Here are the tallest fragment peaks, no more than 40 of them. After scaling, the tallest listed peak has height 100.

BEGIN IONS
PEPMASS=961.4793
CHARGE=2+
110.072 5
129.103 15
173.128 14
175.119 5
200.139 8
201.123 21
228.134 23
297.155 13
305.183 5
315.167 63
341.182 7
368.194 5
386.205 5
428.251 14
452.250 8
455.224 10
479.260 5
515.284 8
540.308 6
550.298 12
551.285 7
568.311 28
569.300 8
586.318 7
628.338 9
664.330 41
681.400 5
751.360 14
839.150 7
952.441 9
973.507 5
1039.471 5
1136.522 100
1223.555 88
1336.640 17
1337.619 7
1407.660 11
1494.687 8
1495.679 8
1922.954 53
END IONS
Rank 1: SINLSAISPSSNSPDFTGK
ID confidence: 0.99
PTMs: none | Bonds covered: 13 of 18 | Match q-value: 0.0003 | Protein's organism: Trypanosoma brucei | Precursor neutral mass: 1920.944 Da | Residues whose order the peaks leave open: S1-I2, S11-N12, P14-D15, T17-K19
Peak labels: y3 305.18, y4 452.25, y6 664.33, y7 751.36, y9 952.44, y10 1039.47, y11 1136.52, y12 1223.56, y13 1336.64, b2 201.12, b3 315.17, b4 428.25, b5 515.28, b6 586.32, y1-H2O 129.10, b3-H2O 297.16, b6-H2O 568.31, b7-H2O 681.40, a2 173.13, int(IN-CO) 200.14, int(IN) 228.13, int(NLSA) 386.21

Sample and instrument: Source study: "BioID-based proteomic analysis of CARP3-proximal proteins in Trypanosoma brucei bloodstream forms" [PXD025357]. The material is from Trypanosoma brucei. Sample conditions: material: cells; time: bloodstream form. The proteins underwent trypsin digestion. Spectra were acquired on Q Exactive. Where isotope peaks gave a fragment's charge, it was converted to its singly charged m/z.